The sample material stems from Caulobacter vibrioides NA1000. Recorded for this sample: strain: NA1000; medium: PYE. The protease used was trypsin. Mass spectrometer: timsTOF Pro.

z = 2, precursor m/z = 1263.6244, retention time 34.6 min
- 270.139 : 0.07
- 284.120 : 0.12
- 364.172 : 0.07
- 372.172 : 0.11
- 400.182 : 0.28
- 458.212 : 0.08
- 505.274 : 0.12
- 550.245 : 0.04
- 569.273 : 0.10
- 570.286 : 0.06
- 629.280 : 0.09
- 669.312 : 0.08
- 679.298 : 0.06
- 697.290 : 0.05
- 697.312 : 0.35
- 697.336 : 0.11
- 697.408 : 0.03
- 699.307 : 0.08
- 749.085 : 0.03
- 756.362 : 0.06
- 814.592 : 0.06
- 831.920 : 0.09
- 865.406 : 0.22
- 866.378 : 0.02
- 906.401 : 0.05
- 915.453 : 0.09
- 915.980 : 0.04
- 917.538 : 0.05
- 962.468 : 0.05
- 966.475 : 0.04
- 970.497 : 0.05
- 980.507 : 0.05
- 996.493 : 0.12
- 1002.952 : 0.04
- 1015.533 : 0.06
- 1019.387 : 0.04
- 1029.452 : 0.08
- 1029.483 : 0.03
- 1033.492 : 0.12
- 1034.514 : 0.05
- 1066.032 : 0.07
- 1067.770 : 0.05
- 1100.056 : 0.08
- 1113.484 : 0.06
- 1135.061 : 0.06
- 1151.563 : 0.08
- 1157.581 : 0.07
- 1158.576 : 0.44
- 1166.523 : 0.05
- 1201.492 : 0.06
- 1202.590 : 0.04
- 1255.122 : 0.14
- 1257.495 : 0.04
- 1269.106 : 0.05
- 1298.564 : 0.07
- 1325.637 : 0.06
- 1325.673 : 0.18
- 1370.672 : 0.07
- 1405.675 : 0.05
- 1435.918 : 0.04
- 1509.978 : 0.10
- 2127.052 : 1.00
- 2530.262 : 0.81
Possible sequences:
1. DAAAAPAEPAPAPAPAPPSDDSLADLK, probability 0.80
Neutral mass: 2525.234 Da
What each peak is:
2127.052 → y(22)
697.312 → b(8)
400.182 → b(5)
865.406 → b(10)
1325.673 → y(13)
1255.122 → prec-NH3++
1033.492 → b(12)
505.274 → PAPAPA internal
915.453 → y(19)++
1157.581 → y(11)
679.298 → b(8)-H2O
1135.061 → y(24)++
962.468 → b(11)